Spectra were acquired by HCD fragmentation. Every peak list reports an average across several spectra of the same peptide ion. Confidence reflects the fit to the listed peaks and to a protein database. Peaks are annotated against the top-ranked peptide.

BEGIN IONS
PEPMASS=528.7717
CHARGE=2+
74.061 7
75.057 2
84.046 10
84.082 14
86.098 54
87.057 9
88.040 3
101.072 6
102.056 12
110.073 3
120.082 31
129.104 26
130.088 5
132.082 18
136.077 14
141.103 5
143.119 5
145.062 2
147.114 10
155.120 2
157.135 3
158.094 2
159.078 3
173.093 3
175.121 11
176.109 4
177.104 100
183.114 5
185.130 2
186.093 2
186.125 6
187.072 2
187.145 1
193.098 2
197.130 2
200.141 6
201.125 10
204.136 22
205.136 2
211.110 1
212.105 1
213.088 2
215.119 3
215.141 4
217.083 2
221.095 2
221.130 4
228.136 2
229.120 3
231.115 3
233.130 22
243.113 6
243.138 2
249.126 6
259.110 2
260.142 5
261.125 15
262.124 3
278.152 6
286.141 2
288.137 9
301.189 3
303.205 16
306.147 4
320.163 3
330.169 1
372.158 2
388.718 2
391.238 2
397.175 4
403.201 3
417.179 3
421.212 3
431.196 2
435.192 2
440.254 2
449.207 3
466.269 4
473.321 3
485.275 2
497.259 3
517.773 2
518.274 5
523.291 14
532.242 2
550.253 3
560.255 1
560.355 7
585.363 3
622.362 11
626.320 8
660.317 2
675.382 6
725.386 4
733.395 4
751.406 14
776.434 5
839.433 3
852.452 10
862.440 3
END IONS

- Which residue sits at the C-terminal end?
  Lysine, written K.

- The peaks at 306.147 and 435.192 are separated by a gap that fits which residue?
  The distance between the peaks is 129.045, which fits the residue mass of glutamate (E), 129.043.

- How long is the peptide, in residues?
  9 residues long.

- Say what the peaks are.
  147.114 y1 +K
204.136 y2 +G
303.205 y3 +V
466.269 y4 +Y
523.291 y5 +G
622.362 y6 +V
751.406 y7 +E
852.452 y8 +T
306.147 b2 +[+57.0215]-FT
435.192 b3 +E
129.104 y1-H2O
130.088 y1-NH3
186.125 y2-H2O
733.395 y7-H2O
288.137 b2-H2O
417.179 b3-H2O
177.104 a1
278.152 a2
286.141 int. EVG
320.163 int. VGY
330.169 int. TEV
449.207 int. EVGY
74.061 T immonium
84.046 E-H2O immonium
84.082 K-NH3 immonium
102.056 E immonium
120.082 F immonium
136.077 Y immonium
205.136 y2 isotope

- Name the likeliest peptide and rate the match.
  [+57.0215]-FTEVGYVGK
Reliability: 0.99

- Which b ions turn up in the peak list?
  b2 and b3.

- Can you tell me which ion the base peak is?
  mz=177.104; ion=a1; description=the first residue (F), charge 1+, minus CO

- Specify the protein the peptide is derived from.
  ATP-dependent protease ATPase subunit HslU (hslU, P0A6H5), residues 86 to 94.